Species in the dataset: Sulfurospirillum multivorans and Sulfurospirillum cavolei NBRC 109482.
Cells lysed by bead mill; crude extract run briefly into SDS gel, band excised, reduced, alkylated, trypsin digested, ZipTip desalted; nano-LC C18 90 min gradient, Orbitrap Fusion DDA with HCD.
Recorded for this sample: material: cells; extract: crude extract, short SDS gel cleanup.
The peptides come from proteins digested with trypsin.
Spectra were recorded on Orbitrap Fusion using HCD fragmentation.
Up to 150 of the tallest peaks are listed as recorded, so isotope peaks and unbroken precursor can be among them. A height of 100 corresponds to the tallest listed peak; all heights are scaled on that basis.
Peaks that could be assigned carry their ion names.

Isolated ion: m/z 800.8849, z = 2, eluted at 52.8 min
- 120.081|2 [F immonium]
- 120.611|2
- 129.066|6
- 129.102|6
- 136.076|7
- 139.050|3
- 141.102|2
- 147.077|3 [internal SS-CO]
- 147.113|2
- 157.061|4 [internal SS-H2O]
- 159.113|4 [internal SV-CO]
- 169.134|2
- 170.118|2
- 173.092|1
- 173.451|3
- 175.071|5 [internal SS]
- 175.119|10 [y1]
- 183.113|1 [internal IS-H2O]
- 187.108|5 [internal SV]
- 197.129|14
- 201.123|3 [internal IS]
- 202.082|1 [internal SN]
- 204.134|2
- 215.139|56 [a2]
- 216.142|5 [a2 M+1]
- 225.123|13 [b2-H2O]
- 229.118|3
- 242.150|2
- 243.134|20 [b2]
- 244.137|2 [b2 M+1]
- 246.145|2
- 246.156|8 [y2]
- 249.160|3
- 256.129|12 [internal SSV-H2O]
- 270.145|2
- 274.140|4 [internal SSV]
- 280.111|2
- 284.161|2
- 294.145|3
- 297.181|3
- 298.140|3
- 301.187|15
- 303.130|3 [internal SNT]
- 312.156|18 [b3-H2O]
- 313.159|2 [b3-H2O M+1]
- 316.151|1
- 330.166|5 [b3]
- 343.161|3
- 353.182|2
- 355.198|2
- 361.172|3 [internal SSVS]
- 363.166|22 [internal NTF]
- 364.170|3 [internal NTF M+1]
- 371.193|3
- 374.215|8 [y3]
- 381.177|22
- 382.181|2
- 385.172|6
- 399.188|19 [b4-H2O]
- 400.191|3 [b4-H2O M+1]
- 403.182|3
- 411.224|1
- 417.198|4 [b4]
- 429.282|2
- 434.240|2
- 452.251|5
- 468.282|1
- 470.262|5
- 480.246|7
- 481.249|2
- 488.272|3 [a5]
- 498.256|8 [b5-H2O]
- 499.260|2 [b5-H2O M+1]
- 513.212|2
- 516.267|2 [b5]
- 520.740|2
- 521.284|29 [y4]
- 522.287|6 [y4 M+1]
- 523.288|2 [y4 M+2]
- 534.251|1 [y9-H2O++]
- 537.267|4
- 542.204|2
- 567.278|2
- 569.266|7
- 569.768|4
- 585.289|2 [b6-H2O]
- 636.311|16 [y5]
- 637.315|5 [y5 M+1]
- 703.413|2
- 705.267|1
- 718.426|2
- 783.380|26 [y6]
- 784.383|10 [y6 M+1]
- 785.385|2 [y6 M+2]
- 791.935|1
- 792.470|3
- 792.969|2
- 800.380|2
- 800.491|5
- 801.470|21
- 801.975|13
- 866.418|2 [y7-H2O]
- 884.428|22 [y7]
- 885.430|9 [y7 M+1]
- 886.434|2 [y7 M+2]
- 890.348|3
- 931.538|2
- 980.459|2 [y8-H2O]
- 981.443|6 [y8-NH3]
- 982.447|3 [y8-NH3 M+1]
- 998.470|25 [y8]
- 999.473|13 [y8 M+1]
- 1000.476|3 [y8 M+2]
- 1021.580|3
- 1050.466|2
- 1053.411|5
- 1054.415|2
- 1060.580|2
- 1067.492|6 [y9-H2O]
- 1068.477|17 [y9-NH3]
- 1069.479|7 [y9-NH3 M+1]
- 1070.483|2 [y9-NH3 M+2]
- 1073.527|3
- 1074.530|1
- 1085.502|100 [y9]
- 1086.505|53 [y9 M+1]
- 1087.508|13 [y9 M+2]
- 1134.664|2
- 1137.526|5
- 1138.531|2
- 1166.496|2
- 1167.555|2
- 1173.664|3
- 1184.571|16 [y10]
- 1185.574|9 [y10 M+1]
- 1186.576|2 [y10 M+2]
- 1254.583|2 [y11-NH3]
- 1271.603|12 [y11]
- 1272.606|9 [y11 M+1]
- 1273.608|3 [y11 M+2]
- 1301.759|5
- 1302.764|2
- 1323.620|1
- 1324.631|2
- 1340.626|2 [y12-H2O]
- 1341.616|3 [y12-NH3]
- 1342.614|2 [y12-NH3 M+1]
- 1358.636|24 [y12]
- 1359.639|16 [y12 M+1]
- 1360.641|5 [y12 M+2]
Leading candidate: EISSVSNTFDFQAR
Assignment confidence: 99%
Other possibilities: -
Chemical formula: C69H105N19O25
Matched intensity: 73%
Bonds covered: 12 of 13